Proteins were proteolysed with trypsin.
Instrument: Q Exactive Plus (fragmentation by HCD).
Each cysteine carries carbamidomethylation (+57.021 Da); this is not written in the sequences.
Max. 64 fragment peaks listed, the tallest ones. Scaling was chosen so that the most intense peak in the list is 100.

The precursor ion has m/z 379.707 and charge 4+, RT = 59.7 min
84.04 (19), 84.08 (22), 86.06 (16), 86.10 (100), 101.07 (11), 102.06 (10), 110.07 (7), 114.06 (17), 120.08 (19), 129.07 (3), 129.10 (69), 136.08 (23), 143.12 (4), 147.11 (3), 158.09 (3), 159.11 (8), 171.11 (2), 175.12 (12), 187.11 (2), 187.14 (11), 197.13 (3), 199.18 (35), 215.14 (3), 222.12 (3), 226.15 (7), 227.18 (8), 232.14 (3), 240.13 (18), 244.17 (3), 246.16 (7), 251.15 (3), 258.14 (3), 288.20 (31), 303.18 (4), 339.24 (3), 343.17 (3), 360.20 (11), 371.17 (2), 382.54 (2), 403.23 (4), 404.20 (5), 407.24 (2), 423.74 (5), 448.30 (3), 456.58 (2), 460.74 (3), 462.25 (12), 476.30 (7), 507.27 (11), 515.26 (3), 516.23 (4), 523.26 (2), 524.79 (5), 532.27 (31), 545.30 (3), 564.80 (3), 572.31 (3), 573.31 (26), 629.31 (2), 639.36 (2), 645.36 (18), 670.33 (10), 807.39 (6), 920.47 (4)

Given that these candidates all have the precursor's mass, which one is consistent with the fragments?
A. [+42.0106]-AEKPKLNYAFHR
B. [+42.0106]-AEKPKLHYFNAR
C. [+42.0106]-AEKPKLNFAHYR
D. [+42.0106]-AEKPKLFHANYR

The answer is B. The matched b and y ions number 9 for A, 14 for B, 9 for C and 10 for D.

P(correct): 99%
Fragment matches: 86.10 imm(L/I), 573.31 y9++, 136.08 imm(Y), 84.08 imm(K-NH3), 84.04 imm(E-H2O), 120.08 imm(F), 240.13 EK-H2O internal, 114.06 b1, 86.06 a1, 175.12 y1, 507.27 y4, 360.20 y3, 670.33 y5, 102.06 imm(E), 226.15 KP internal, 246.16 y2, 110.07 imm(H), 476.30 PKLH internal, 807.39 y6, 423.74 b7++, 404.20 y6++, 524.79 y8++, 920.47 y7, 460.74 y7++, 339.24 PKL internal, 251.15 LH internal, 158.09 y1-NH3, 258.14 EK internal, 564.80 y9-NH3++, 343.17 y3-NH3, 382.54 y9+++, 639.36 PKLHY internal